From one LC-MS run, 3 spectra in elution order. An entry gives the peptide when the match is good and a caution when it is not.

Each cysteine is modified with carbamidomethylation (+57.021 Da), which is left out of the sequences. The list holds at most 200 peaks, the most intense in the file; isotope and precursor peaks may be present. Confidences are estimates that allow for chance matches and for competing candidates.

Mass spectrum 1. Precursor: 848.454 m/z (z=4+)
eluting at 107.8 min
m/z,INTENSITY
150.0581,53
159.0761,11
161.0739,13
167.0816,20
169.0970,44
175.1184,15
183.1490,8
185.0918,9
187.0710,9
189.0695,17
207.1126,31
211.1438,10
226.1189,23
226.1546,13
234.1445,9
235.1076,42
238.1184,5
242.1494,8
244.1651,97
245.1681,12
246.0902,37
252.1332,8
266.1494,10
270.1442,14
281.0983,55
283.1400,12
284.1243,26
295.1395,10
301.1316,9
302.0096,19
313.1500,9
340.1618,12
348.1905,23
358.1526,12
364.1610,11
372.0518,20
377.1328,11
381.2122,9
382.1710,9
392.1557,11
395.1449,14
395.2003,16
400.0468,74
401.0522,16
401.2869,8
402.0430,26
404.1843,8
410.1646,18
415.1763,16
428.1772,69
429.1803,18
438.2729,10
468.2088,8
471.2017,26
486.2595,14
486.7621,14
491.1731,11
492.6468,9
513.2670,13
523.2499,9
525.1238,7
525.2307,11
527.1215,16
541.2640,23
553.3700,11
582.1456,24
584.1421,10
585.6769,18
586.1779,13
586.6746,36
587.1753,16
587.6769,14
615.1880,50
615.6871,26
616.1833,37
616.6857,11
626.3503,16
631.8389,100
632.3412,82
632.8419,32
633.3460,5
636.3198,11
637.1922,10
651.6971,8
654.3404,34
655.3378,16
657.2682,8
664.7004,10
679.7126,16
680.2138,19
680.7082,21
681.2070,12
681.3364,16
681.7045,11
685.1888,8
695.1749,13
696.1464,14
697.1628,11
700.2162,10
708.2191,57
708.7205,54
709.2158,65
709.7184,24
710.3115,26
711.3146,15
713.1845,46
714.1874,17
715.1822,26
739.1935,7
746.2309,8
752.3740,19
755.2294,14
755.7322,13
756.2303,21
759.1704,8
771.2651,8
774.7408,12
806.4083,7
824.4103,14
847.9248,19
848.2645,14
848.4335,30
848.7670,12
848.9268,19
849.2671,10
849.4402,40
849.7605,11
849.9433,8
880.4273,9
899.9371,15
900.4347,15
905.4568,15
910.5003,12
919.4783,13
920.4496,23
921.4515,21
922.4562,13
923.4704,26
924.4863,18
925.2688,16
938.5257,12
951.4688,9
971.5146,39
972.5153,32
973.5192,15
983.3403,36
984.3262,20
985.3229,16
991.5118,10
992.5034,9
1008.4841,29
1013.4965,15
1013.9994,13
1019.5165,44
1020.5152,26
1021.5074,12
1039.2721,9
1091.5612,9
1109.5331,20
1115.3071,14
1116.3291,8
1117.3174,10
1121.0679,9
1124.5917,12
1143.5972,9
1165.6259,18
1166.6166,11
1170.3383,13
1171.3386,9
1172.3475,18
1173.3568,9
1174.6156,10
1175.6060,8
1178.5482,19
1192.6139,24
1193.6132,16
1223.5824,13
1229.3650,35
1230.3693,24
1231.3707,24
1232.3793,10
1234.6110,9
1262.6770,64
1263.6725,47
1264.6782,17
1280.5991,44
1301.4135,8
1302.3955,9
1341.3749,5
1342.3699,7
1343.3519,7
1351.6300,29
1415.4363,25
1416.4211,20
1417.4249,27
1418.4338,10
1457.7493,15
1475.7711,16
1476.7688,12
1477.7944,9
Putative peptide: LGVPAPATSEPATPSVPAGSDLLPPSAGDNAPLVPK
Posterior probability: 0.60
Lower-ranked matches: none of these (prob. 0.40)
What each peak is: 244.1651 [y(2)], 553.3700 [y(5)], 910.5003 [y(9)], 1165.6259 [y(12)], 1262.6770 [y(13)], 631.8389 [y(13)++], 438.2729 [b(5)], 923.4704 [b(10)], 1091.5612 [b(12)], 1192.6139 [b(13)], 1475.7711 [b(16)], 226.1546 [y(2)-H2O], 905.4568 [b(10)-H2O], 1174.6156 [b(13)-H2O], 1457.7493 [b(16)-H2O], 245.1681 [y(2) 13C], 632.3412 [y(13)++ 13C], 632.8419 [y(13)++ 13C2], 633.3460 [y(13)++ 13C3], 1193.6132 [b(13) 13C], 1263.6725 [y(13) 13C], 1264.6782 [y(13) 13C2], 1476.7688 [b(16) 13C]

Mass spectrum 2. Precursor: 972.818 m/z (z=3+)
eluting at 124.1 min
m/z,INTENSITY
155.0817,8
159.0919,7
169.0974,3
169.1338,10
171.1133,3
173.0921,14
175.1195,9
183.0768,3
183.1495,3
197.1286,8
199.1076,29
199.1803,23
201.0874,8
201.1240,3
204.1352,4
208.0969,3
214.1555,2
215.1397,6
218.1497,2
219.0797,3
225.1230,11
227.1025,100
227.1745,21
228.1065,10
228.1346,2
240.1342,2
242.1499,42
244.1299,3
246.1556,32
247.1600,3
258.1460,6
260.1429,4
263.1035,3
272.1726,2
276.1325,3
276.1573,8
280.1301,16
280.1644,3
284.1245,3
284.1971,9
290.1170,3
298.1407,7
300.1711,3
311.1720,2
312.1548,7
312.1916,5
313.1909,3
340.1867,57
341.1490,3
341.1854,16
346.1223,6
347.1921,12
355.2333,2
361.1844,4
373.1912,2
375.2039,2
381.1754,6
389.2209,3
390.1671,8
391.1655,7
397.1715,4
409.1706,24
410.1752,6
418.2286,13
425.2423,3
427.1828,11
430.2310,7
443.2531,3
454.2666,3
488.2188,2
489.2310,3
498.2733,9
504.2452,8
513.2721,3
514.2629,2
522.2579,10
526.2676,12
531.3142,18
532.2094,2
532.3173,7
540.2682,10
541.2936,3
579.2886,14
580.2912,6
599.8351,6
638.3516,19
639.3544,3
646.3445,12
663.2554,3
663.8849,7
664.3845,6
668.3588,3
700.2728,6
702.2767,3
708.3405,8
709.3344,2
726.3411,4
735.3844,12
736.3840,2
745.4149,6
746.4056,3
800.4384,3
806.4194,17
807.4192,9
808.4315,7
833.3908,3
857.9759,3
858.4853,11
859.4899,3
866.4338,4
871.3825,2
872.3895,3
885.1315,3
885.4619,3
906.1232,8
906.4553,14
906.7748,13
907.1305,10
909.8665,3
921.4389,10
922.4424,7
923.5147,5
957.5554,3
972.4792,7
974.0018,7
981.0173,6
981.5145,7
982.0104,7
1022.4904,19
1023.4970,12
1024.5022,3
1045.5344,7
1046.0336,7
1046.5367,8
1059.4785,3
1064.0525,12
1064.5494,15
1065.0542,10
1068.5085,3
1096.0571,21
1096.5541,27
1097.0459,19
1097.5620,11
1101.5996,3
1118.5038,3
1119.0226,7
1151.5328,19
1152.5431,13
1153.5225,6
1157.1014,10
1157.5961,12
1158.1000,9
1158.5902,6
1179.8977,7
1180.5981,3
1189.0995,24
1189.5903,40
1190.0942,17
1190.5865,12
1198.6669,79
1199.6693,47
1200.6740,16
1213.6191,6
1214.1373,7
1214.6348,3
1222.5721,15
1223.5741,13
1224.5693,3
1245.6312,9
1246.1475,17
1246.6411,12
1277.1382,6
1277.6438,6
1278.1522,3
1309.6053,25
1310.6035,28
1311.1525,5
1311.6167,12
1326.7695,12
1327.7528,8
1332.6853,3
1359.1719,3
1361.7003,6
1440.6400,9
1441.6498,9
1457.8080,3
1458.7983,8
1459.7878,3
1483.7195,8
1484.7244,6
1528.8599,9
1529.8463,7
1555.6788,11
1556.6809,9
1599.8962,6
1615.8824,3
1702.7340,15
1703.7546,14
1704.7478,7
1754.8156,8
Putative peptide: EAPELWTEDM(ox)VAAMKPGSVIVDLAAEK
Posterior probability: 0.98
Protein: NAD(P) transhydrogenase subunit alpha (pntA, Q5LPM8) | Taxon: Ruegeria pomeroyi
What each peak is: 276.1573 [y(2)], 347.1921 [y(3)], 418.2286 [y(4)], 531.3142 [y(5)], 646.3445 [y(6)], 745.4149 [y(7)], 858.4853 [y(8)], 957.5554 [y(9)], 1101.5996 [y(11)], 1198.6669 [y(12)], 599.8351 [y(12)++], 1326.7695 [y(13)], 663.8849 [y(13)++], 1457.8080 [y(14)], 1528.8599 [y(15)], 1599.8962 [y(16)], 800.4384 [y(16)++], 923.5147 [y(18)++], 981.0173 [y(19)++], 1045.5344 [y(20)++], 1096.0571 [y(21)++], 1189.0995 [y(22)++], 1245.6312 [y(23)++], 906.1232 [y(25)+++], 201.0874 [b(2)], 298.1407 [b(3)], 427.1828 [b(4)], 540.2682 [b(5)], 726.3411 [b(6)], 258.1460 [y(2)-H2O], 1064.0525 [y(21)-CH4SO++], 1157.1014 [y(22)-CH4SO++], 1180.5981 [y(22)-NH3++], 183.0768 [b(2)-H2O], 280.1301 [b(3)-H2O], 409.1706 [b(4)-H2O], 522.2579 [b(5)-H2O], 708.3405 [b(6)-H2O], 1441.6498 [b(13)-H2O], 1277.1382 [b(24)-NH3++], 173.0921 [a(2)], 244.1299 [GSV internal], 340.1867 [PEL internal], 341.1854 [PGSV internal], 373.1912 [VAAM internal], 454.2666 [PGSVI internal], 526.2676 [PELW internal], 532.2094 [WTED internal], 159.0919 [Imm-W], 410.1752 [b(4)-H2O 13C], 532.3173 [y(5) 13C], 664.3845 [y(13)++ 13C], 859.4899 [y(8) 13C], 906.4553 [y(25)+++ 13C], 981.5145 [y(19)++ 13C], 982.0104 [y(19)++ 13C2], 1046.0336 [y(20)++ 13C], 1046.5367 [y(20)++ 13C2], 1064.5494 [y(21)-CH4SO++ 13C], 1065.0542 [y(21)-CH4SO++ 13C2], 1096.5541 [y(21)++ 13C], 1157.5961 [y(22)-CH4SO++ 13C], 1158.1000 [y(22)-CH4SO++ 13C2], 1199.6693 [y(12) 13C], 1200.6740 [y(12) 13C2], 1277.6438 [b(24)-NH3++ 13C], 1278.1522 [b(24)-NH3++ 13C2]
Probably mixed in: LQFDMSAETDAGVAFDAR (2+, m/z 972.44): 175.1195 [y(1)], 242.1499 [b(2)], 246.1556 [y(2)], 361.1844 [y(3)], 389.2209 [b(3)], 504.2452 [b(4)], 579.2886 [y(5)], 735.3844 [y(7)], 806.4194 [y(8)], 921.4389 [y(9)], 1022.4904 [y(10)], 1151.5328 [y(11)], 1222.5721 [y(12)], 1309.6053 [y(13)], 1440.6400 [y(14)], 1555.6788 [y(15)], 1702.7340 [y(16)]

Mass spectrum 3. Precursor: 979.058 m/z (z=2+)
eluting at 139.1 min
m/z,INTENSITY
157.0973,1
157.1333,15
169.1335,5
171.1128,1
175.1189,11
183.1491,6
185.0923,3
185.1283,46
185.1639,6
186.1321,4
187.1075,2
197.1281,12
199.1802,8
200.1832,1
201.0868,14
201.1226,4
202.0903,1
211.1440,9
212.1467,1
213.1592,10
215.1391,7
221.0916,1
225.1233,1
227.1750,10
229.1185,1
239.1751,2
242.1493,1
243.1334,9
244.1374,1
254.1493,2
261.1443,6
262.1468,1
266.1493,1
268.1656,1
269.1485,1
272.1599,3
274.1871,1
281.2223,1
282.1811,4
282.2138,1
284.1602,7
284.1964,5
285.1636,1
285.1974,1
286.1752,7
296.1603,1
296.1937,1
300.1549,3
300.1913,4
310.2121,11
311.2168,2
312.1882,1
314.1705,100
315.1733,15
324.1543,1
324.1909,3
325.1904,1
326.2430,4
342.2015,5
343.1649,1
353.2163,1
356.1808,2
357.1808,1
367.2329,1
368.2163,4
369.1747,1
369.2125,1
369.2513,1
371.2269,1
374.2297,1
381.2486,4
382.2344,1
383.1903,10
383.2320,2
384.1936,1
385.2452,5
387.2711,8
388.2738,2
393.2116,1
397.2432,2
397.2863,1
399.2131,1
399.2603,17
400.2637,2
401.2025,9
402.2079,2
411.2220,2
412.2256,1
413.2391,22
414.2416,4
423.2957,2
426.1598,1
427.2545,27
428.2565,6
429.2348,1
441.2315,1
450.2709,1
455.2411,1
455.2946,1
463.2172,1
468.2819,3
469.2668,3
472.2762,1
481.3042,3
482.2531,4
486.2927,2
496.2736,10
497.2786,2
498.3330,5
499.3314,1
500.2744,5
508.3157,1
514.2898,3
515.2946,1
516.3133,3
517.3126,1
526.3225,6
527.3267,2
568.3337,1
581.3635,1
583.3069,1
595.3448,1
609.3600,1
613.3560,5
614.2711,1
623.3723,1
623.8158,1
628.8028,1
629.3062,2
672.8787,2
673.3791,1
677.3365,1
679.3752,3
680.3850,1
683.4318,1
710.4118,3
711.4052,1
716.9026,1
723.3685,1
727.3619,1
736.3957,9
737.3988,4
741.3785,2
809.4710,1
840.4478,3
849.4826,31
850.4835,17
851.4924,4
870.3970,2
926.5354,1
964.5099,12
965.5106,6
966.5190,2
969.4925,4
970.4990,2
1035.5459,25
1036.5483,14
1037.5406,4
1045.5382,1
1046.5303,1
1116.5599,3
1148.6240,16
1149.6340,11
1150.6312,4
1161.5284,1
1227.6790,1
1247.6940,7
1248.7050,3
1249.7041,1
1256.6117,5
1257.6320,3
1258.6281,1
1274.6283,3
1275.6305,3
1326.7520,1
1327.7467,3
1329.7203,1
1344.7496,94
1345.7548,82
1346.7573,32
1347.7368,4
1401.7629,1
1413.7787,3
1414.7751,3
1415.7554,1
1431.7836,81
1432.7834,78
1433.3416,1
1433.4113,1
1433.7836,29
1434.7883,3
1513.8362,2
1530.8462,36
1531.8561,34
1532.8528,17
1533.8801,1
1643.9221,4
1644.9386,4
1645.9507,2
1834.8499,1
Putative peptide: LAEIVSPVIADLGYELVR
Posterior probability: 0.90
Protein: Ribosome maturation factor RimP (rimP, Q5LWL1) | Taxon: Ruegeria pomeroyi
What each peak is: 175.1189 [y(1)], 274.1871 [y(2)], 387.2711 [y(3)], 516.3133 [y(4)], 679.3752 [y(5)], 736.3957 [y(6)], 849.4826 [y(7)], 964.5099 [y(8)], 1035.5459 [y(9)], 1148.6240 [y(10)], 1247.6940 [y(11)], 1344.7496 [y(12)], 672.8787 [y(12)++], 1431.7836 [y(13)], 1530.8462 [y(14)], 1643.9221 [y(15)], 185.1283 [b(2)], 314.1705 [b(3)], 427.2545 [b(4)], 526.3225 [b(5)], 613.3560 [b(6)], 710.4118 [b(7)], 809.4710 [b(8)], 1413.7787 [y(13)-H2O], 1513.8362 [y(14)-NH3], 296.1603 [b(3)-H2O], 508.3157 [b(5)-H2O], 595.3448 [b(6)-H2O], 157.1333 [a(2)], 286.1752 [a(3)], 399.2603 [a(4)], 157.0973 [SP-CO internal], 169.1335 [PV-CO internal], 171.1128 [LG internal], 185.0923 [SP internal], 185.1639 [IV-CO internal], 187.1075 [VS internal], 197.1281 [PV internal], 201.0868 [AE internal], 201.1226 [DL-CO internal], 213.1592 [IV internal], 215.1391 [EI-CO internal], 221.0916 [GY internal], 225.1233 [EI-H2O internal], 229.1185 [DL internal], 243.1334 [EI internal], 266.1493 [VSP-H2O internal], 282.1811 [IVS-H2O internal], 284.1602 [VSP internal], 284.1964 [VIA internal], 300.1549 [IAD internal], 300.1913 [IVS internal], 310.2121 [PVI internal], 324.1909 [EIV-H2O internal], 342.2015 [EIV internal], 381.2486 [PVIA internal], 397.2432 [IVSP internal], 413.2391 [AEIV internal], 429.2348 [EIVS internal], 463.2172 [LGYE internal], 496.2736 [PVIAD internal], 609.3600 [PVIADL internal], 186.1321 [b(2) 13C], 202.0903 [AE internal 13C], 244.1374 [EI internal 13C], 285.1636 [VSP internal 13C], 285.1974 [VIA internal 13C], 311.2168 [PVI internal 13C], 315.1733 [b(3) 13C], 388.2738 [y(3) 13C], 400.2637 [a(4) 13C], 414.2416 [AEIV internal 13C], 428.2565 [b(4) 13C], 497.2786 [PVIAD internal 13C], 517.3126 [y(4) 13C], 527.3267 [b(5) 13C], 673.3791 [y(12)++ 13C], 680.3850 [y(5) 13C], 737.3988 [y(6) 13C], 850.4835 [y(7) 13C], 851.4924 [y(7) 13C2], 965.5106 [y(8) 13C], 966.5190 [y(8) 13C2], 1036.5483 [y(9) 13C], 1149.6340 [y(10) 13C], 1150.6312 [y(10) 13C2], 1248.7050 [y(11) 13C], 1249.7041 [y(11) 13C2], 1345.7548 [y(12) 13C], 1346.7573 [y(12) 13C2], 1414.7751 [y(13)-H2O 13C], 1432.7834 [y(13) 13C], 1433.7836 [y(13) 13C2], 1434.7883 [y(13) 13C3], 1531.8561 [y(14) 13C], 1532.8528 [y(14) 13C2], 1644.9386 [y(15) 13C], 1645.9507 [y(15) 13C2]

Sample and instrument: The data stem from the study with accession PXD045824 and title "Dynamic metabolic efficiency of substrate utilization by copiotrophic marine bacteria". Species listed for the study: Alteromonas macleodii and Ruegeria pomeroyi DSS-3. Recorded for this sample: strain: DSS-3; material: cells; medium: acetate. The protease used was trypsin. The peptides were measured on Orbitrap Fusion.